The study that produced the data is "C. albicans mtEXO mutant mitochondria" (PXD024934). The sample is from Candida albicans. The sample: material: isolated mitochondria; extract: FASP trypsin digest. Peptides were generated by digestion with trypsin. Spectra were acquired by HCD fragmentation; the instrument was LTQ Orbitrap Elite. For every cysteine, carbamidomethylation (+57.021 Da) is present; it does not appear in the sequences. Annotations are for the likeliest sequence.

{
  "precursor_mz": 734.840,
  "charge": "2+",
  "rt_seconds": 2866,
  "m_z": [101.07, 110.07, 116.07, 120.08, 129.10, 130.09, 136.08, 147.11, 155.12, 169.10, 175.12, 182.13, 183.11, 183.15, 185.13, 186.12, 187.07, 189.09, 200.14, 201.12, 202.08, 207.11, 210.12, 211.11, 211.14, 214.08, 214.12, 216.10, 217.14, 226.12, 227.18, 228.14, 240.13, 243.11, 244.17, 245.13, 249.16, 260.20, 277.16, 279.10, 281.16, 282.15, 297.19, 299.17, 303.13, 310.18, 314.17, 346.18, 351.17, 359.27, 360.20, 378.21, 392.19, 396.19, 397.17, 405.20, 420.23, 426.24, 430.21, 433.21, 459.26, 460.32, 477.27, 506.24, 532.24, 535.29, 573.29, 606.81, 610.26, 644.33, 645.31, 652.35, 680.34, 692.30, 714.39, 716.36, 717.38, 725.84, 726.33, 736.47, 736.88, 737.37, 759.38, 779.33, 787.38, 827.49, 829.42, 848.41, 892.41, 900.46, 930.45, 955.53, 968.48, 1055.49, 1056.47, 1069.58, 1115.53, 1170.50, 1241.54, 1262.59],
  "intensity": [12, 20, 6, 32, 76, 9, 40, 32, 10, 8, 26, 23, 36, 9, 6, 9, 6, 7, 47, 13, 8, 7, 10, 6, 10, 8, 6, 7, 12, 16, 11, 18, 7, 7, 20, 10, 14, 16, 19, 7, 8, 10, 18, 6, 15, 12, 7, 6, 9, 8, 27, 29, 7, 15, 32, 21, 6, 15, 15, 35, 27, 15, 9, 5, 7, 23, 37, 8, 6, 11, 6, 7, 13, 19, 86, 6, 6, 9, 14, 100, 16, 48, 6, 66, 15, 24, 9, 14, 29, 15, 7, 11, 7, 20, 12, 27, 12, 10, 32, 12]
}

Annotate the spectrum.
a1 = 101.07, imm. Y = 136.08, y1 = 175.12, a2 = 200.14, b2-H2O = 210.12, b2-NH3 = 211.11, b2 = 228.14, b3-H2O = 281.16, b3-NH3 = 282.15, b3 = 299.17, b4-H2O = 396.19, b4-NH3 = 397.17, y4 = 433.21, y7 = 692.30, prec-H2O²⁺ = 725.84, prec-NH3²⁺ = 726.33, b7-H2O = 759.38, y8 = 779.33, y9 = 892.41, y10 = 1055.49, y11 = 1170.50, y12 = 1241.54

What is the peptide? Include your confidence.
QVADYISGSDGSNR
How sure: high, 99%

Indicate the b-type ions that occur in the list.
b2 and b3.

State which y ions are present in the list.
y1, y4, y7, y8, y9, y10, y11 and y12.

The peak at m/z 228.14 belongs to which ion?
It is b2 at m/z 228.14: the first 2 residues (QV), charge 1+.